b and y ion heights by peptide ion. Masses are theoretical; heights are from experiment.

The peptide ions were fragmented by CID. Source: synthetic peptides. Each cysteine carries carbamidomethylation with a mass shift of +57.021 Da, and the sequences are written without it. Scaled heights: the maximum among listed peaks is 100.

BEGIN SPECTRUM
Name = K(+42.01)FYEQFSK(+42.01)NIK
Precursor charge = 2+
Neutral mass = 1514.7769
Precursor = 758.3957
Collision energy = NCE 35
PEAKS
{260.20, 5} <y2>
{316.19, 1} <y5(2+)>
{318.18, 26} <b2>
{369.68, 2} <b5(2+)>
{374.24, 16} <y3>
{443.21, 3} <b6(2+)>
{453.76, 3} <y7(2+)>
{481.24, 33} <b3>
{486.73, 1} <b7(2+)>
{518.28, 1} <y8(2+)>
{544.35, 17} <y4>
{599.81, 6} <y9(2+)>
{610.29, 23} <b4>
{628.80, 8} <b9(2+)>
{631.38, 48} <y5>
{673.34, 11} <y10(2+)>
{685.34, 10} <b10(2+)>
{738.35, 22} <b5>
{778.45, 47} <y6>
{885.41, 25} <b6>
{906.50, 46} <y7>
{972.45, 8} <b7>
{1035.55, 46} <y8>
{1142.55, 16} <b8>
{1198.61, 100} <y9>
{1256.59, 11} <b9>
{1345.68, 5} <y10>
{1369.68, 23} <b10>
END SPECTRUM

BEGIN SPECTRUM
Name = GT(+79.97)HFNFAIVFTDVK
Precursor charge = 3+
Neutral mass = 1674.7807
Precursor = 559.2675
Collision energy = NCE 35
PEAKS
{246.18, 6} <y2>
{262.09, 1} <b4(2+)>
{305.17, 1} <y5(2+)>
{354.70, 20} <y6(2+)>
{361.21, 10} <y3>
{392.64, 5} <b6(2+)>
{411.24, 29} <y7(2+)>
{428.16, 37} <b7(2+)>
{446.76, 12} <y8(2+)>
{462.26, 28} <y4>
{484.70, 87} <b8(2+)>
{520.29, 33} <y9(2+)>
{523.17, 10} <b4>
{534.24, 100} <b9(2+)>
{577.32, 1} <y10(2+)>
{607.77, 18} <b10(2+)>
{609.32, 92} <y5>
{637.21, 4} <b5>
{650.85, 2} <y11(2+)>
{658.30, 6} <b11(2+)>
{708.39, 71} <y6>
{715.81, 26} <b12(2+)>
{719.38, 1} <y12(2+)>
{765.34, 8} <b13(2+)>
{784.28, 5} <b6>
{809.89, 5} <y13(2+)>
{821.48, 34} <y7>
{855.32, 27} <b7>
{892.51, 2} <y8>
{968.40, 18} <b8>
END SPECTRUM

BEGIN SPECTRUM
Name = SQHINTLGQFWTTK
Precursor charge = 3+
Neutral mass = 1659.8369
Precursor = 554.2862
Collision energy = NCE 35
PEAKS
{216.10, 1} <b2>
{248.16, 3} <y2>
{341.17, 4} <b6(2+)>
{341.68, 7} <y5(2+)>
{349.21, 11} <y3>
{353.16, 2} <b3>
{397.71, 49} <b7(2+)>
{405.71, 10} <y6(2+)>
{426.22, 14} <b8(2+)>
{434.22, 32} <y7(2+)>
{466.24, 3} <b4>
{490.76, 29} <y8(2+)>
{535.29, 26} <y4>
{541.29, 7} <y9(2+)>
{563.79, 4} <b10(2+)>
{580.28, 5} <b5>
{656.83, 12} <b11(2+)>
{681.33, 17} <b6>
{682.36, 47} <y5>
{707.35, 7} <b12(2+)>
{723.38, 2} <y12(2+)>
{757.87, 3} <b13(2+)>
{794.42, 20} <b7>
{810.41, 13} <y6>
{851.44, 10} <b8>
{867.44, 100} <y7>
{979.50, 3} <b9>
{980.52, 3} <y8>
END SPECTRUM

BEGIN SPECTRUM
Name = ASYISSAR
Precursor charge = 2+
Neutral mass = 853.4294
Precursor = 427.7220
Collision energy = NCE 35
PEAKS
{159.08, 11} <b2>
{175.12, 2} <y1>
{246.16, 4} <y2>
{322.14, 26} <b3>
{333.19, 23} <y3>
{348.69, 64} <y6(2+)>
{392.20, 5} <y7(2+)>
{420.22, 100} <y4>
{435.22, 19} <b4>
{522.26, 11} <b5>
{533.30, 55} <y5>
{609.29, 2} <b6>
{680.33, 1} <b7>
{696.37, 43} <y6>
{783.40, 2} <y7>
END SPECTRUM